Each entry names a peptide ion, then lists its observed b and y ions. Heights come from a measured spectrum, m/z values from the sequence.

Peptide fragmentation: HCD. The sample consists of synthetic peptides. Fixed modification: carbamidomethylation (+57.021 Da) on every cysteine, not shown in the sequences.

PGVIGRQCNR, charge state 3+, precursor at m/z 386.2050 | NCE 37
155.08 44 b2
175.12 67 y1
254.15 9 b3
289.16 8 y2
395.69 14 y6^2+
449.19 11 y3
452.23 20 y7^2+
501.77 15 y8^2+
530.28 100 y9^2+
577.25 25 y4
903.46 12 y7

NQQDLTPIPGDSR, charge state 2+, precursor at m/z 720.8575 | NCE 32
175.12 3 y1
243.11 25 b2
262.15 44 y2
371.17 8 b3
377.18 1 y3
421.72 1 y8^2+
434.20 3 y4
486.19 13 b4
531.25 75 y5
599.28 4 b5
644.34 3 y6
700.33 4 b6
741.39 100 y7
797.38 1 b7
842.44 35 y8
910.46 1 b8
955.52 18 y9
1070.55 21 y10
1198.61 14 y11

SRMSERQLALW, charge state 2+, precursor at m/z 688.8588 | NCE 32
205.10 88 y1
244.14 25 b2
318.18 56 y2
374.18 31 b6^2+
438.21 23 b7^2+
494.75 19 b8^2+
530.27 67 b9^2+
586.81 100 b10^2+
591.26 32 b5
645.34 14 y10^2+
747.36 20 b6
786.46 31 y6
1002.54 28 y8
1133.58 62 y9

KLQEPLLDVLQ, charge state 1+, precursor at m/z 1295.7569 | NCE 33
147.08 11 y1
242.19 5 b2
260.16 11 y2
359.23 4 y3
370.24 20 b3
474.26 2 y4
499.29 58 b4
587.34 6 y5
596.34 8 b5
709.42 39 b6
797.48 72 y7
822.51 72 b7
926.52 7 y8
937.54 100 b8
1036.60 78 b9
1149.69 67 b10
1167.66 4 y10

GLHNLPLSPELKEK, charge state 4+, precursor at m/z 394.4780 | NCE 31
147.11 16 y1
171.11 3 b2
211.61 1 b4^2+
248.48 1 y6^3+
259.17 10 y4^2+
268.15 3 b5^2+
276.16 14 y2
277.49 1 y7^3+
308.17 37 b3
315.19 2 y8^3+
316.68 21 b6^2+
323.69 1 y5^2+
347.54 20 y9^3+
372.22 100 y6^2+
373.22 10 b7^2+
404.25 22 y3
415.73 45 y7^2+
416.74 6 b8^2+
422.21 60 b4
465.26 1 b9^2+
472.28 6 y8^2+
517.33 29 y4
520.80 14 y9^2+
535.30 44 b5
632.35 4 b6
634.37 1 y11^2+
646.38 26 y5
743.43 47 y6
745.44 6 b7
830.46 33 y7
832.47 5 b8
943.55 8 y8

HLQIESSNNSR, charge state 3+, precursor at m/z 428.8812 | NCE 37
175.12 29 y1
190.11 2 b3^2+
251.15 100 b2
262.15 20 y2
376.19 30 y3
379.21 91 b3
490.24 42 y4
492.29 45 b4
577.27 37 y5
621.34 7 b5
664.30 81 y6
793.34 10 y7

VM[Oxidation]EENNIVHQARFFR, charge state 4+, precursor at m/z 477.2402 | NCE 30
175.12 6 y1
247.11 5 b2
321.18 5 y7^3+
348.70 1 y5^2+
354.20 3 y8^3+
376.15 3 b3
412.73 10 y6^2+
467.92 2 y11^3+
469.26 1 y3
481.26 64 y7^2+
505.20 3 b4
510.94 1 y12^3+
530.79 100 y8^2+
553.95 4 y13^3+
587.34 16 y9^2+
602.96 7 y14^3+
619.24 6 b5
644.36 12 y10^2+
701.38 19 y11^2+
733.28 12 b6
765.90 12 y12^2+
830.42 4 y13^2+
846.37 1 b7